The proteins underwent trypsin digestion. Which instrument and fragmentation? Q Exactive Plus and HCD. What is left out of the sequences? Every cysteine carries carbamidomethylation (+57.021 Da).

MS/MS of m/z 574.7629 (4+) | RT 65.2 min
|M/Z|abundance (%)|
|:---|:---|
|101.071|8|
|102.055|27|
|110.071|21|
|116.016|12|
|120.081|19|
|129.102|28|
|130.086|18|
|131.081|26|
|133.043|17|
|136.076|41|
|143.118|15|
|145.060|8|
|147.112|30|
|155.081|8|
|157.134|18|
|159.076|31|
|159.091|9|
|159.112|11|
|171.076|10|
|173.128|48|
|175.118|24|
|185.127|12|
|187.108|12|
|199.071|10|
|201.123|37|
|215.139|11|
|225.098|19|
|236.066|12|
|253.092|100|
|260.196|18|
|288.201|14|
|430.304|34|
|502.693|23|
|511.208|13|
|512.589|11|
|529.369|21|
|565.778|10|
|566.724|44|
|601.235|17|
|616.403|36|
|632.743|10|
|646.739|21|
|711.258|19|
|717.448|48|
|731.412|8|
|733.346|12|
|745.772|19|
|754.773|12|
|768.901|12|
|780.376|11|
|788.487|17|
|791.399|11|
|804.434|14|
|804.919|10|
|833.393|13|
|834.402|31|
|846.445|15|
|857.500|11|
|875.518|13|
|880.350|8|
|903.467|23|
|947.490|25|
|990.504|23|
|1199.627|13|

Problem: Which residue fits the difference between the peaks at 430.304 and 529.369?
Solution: The spacing comes out at 99.065. That corresponds to valine (V), residue mass 99.068.

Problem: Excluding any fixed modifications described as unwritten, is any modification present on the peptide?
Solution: No, there is none to report.

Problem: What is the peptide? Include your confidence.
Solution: DHPDTHWDQCESATSVGLIK
Conf.: confident, 99%

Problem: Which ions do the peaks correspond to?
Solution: {"y1": 147.112, "y2": 260.196, "y4": 430.304, "y5": 529.369, "y6": 616.403, "y7": 717.448, "y8": 788.487, "y9": 875.518, "b2": 253.092, "b8++": 502.693, "b9++": 566.724, "b10++": 646.739, "b11++": 711.258, "b12++": 754.773, "y1-H2O": 129.102, "y1-NH3": 130.086, "y9-H2O": 857.500, "b12-H2O++": 745.772, "a2": 225.098, "int. SA-CO": 131.081, "int. SA": 159.076, "int. SV-CO": 159.112, "int. SV": 187.108, "Q immonium": 101.071, "E immonium": 102.055, "H immonium": 110.071, "C(cam) immonium": 133.043, "W immonium": 159.091}

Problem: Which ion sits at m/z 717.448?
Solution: The signal at m/z 717.448 is annotated y7: the last 7 residues (TSVGLIK), charge 1+.

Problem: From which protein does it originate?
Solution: V-type proton ATPase subunit a (AXG93_1971s1020, A0A176WJ14), residues 498 to 517 (other genes whose proteins hold it: 1).